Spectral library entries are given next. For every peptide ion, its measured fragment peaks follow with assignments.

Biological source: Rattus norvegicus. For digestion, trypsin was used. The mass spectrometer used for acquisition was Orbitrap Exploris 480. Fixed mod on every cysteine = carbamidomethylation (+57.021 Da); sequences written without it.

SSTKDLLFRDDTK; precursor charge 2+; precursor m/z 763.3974
'129.066','2';
'129.102','25' [y1-H2O+];
'133.043','4';
'147.113','6' [y1+];
'159.077','2';
'175.071','2' [b2+];
'175.119','4';
'226.328','17';
'232.075','8';
'235.086','4';
'240.134','20';
'248.160','10' [y2+];
'258.109','2' [b3-H2O+];
'258.144','7';
'290.146','4';
'294.181','3';
'301.188','2';
'306.123','3';
'329.182','7';
'332.193','4';
'346.118','7';
'372.134','2';
'393.249','4';
'417.154','4';
'427.242','4';
'461.237','7';
'471.202','4';
'489.212','2';
'519.239','7' [b5+];
'522.292','5';
'528.225','3';
'560.304','9';
'563.259','3';
'625.841','3' [y10++];
'632.324','3' [b6+];
'634.312','3' [y5+];
'636.334','3';
'639.818','3' [b11++];
'656.281','4';
'676.364','4' [y11++];
'699.344','2';
'707.373','5';
'713.893','2';
'725.381','3';
'745.403','3' [b7+];
'754.392','5' [precursor-H2O++];
'754.891','5' [precursor-H2O++ isotope];
'756.424','10';
'760.397','2';
'781.384','7' [y6+];
'853.477','100';
'875.426','2';
'894.467','8' [y7+];
'963.527','2';
'964.513','5';
'994.482','2';
'1007.552','10' [y8+];
'1038.557','14';
'1122.578','15' [y9+];
'1163.608','2' [b10+];
'1198.587','11';
'1250.685','3';
'1269.626','6';
'1278.632','8' [b11+]
ID confidence: confident, 99%

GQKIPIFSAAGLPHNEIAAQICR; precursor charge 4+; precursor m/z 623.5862
'120.081','66' [immonium F];
'120.086','4';
'129.102','18';
'131.082','7' [internal SA-CO];
'143.082','3' [internal AA];
'159.076','7' [internal SA];
'166.061','10';
'175.119','9' [y1+];
'183.149','14' [internal IP-CO];
'186.088','7' [b2+];
'200.103','6' [internal AQ];
'207.124','6' [internal PH-CO];
'211.144','8' [internal IP];
'217.097','3';
'226.317','21';
'226.332','100';
'235.119','22' [internal PH];
'248.666','4';
'251.150','4';
'262.663','7' [b5++];
'287.136','6' [internal SAAG];
'288.135','5';
'314.183','8' [b3+];
'335.150','6' [y2+];
'336.200','3';
'358.211','3' [internal PIF];
'370.710','5';
'400.219','3';
'409.255','4' [b4-H2O+];
'452.324','3' [internal KIPI];
'478.204','7' [internal PHNE];
'524.318','12' [b5+];
'574.335','3';
'576.291','9' [y4+];
'591.289','4' [internal PHNEI];
'609.408','6' [a6+];
'611.292','6';
'637.402','18' [b6+];
'647.326','16' [y5+];
'654.895','4';
'671.387','8';
'711.370','3' [y12++];
'718.365','28' [y6+];
'756.475','4' [a7+];
'758.422','4';
'766.887','3' [y14-NH3++];
'784.471','5' [b7+];
'831.451','15' [y7+];
'853.530','15';
'871.501','3' [b8+];
'895.461','13';
'903.462','3';
'918.963','4' [y17-H2O++];
'924.526','4' [b9-H2O+];
'960.494','10' [y8+];
'1058.515','3';
'1074.534','27' [y9+];
'1211.594','27' [y10+];
'1308.647','83' [y11+];
'1478.756','11' [y13+];
'1549.790','14' [y14+];
'1617.900','7';
'1620.825','9' [y15+];
'1707.862','8' [y16+]
ID confidence: confident, 99%